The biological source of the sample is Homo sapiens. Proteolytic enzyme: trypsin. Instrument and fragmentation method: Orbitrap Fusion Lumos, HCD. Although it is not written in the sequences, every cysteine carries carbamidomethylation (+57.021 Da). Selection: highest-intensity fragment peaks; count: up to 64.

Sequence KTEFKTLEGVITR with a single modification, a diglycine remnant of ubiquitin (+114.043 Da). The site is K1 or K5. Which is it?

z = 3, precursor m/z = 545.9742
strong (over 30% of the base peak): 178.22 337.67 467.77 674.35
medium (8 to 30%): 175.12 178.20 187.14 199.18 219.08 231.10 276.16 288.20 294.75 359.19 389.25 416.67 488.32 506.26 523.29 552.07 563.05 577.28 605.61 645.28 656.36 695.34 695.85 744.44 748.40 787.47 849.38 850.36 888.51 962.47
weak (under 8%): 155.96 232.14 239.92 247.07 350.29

b3 at 359.19 and b4 at 506.26 will fit K5 but will not fit K1. The modification is on K5: KTEFK(+114.04)TLEGVITR.

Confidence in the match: 0.95
Peak assignments: 175.12 = y1 | 276.16 = y2 | 359.19 = b3 | 389.25 = y3 | 488.32 = y4 | 506.26 = b4 | 656.36 = y6-H2O | 748.40 = b5 | 787.47 = y7 | 888.51 = y8